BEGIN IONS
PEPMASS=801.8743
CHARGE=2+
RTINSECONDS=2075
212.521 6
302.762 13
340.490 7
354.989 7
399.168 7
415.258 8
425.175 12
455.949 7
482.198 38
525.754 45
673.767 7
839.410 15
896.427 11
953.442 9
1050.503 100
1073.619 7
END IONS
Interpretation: [Gln->pyro-Glu]-QQQGGAPGGPGGGGGPNAR
Match confidence: 90%
Mods: cyclisation to pyroglutamate on the N-terminus; Chemical formula: C64H99N25O24; Mass error: +2.8 ppm; Cleavages seen: 6 of 18; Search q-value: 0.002; From protein: Zinc finger PHD-type domain-containing protein (CHLRE_09g388600v5, A0A2K3DDP7); Residues: 3853-3871; Neutral mass: 1601.734 Da
Assignments:
y13: 1050.503
y13++: 525.754
b5: 482.198
y10: 839.410
b4: 425.175
y11: 896.427
y12: 953.442

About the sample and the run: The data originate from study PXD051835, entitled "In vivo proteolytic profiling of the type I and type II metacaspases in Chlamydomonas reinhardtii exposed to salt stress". Derived from Chlamydomonas reinhardtii. The sample: material: cells; extract: N-terminal peptides enriched by strong cation exchange; mix: wild type (light label) and metacaspase mutant (heavy label). Proteins were digested with trypsin. Fragmentation by HCD; spectra measured on Q Exactive HF.